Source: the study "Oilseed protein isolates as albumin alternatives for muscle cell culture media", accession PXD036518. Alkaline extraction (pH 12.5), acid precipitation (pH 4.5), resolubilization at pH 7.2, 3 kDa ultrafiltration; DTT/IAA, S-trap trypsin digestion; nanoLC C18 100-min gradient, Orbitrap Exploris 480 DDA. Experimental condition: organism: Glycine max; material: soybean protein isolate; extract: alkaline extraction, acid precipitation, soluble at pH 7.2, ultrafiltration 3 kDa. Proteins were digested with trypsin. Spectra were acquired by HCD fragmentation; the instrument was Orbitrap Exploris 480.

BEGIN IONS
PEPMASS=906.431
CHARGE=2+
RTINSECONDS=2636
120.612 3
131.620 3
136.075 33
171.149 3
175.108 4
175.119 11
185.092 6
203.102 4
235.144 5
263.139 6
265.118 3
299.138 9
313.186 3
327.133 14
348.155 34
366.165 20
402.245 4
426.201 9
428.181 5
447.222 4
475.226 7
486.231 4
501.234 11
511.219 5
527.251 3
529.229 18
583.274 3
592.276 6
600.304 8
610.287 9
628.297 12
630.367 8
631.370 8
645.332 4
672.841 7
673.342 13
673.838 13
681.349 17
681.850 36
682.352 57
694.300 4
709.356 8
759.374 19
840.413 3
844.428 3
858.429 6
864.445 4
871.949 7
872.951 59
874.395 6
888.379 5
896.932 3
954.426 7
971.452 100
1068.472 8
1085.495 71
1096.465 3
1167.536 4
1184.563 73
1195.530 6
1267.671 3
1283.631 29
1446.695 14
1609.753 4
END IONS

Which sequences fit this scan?
TTYYVVNPDNNENLR (0.99)

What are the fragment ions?
136.08 (immonium Y) | 175.11 (a2) | 175.12 (y1) | 185.09 (b2-H2O) | 203.10 (b2) | 235.14 (internal YV-CO) | 263.14 (internal YV) | 265.12 (internal TY) | 299.14 (internal YY-CO) | 313.19 (internal VVN) | 327.13 (internal YY) | 348.16 (b3-H2O) | 366.17 (b3) | 402.25 (y3) | 426.20 (internal YYV) | 428.18 (internal TYY) | 486.23 (y8 2+) | 501.23 (a4) | 511.22 (b4-H2O) | 527.25 (internal TYYV) | 529.23 (b4) | 600.30 (a5) | 610.29 (b5-H2O) | 628.30 (b5) | 645.33 (y5) | 709.36 (b6-H2O) | 759.37 (y6) | 874.40 (y7) | 954.43 (y8-NH3) | 971.45 (y8) | 1068.47 (y9-NH3) | 1085.50 (y9) | 1167.54 (b10) | 1184.56 (y10) | 1283.63 (y11) | 1446.70 (y12) | 1609.75 (y13)

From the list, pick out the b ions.
b2, b3, b4, b5 and b10.

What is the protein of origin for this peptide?
Beta-conglycinin alpha subunit 1 (CG-3, P0DO16, Glycine max), residues 291 to 305 (not unique: other genes encoding it, 5).

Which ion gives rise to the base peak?
That peak, m/z 971.452, is y8: the last 8 residues (PDNNENLR), charge 1+.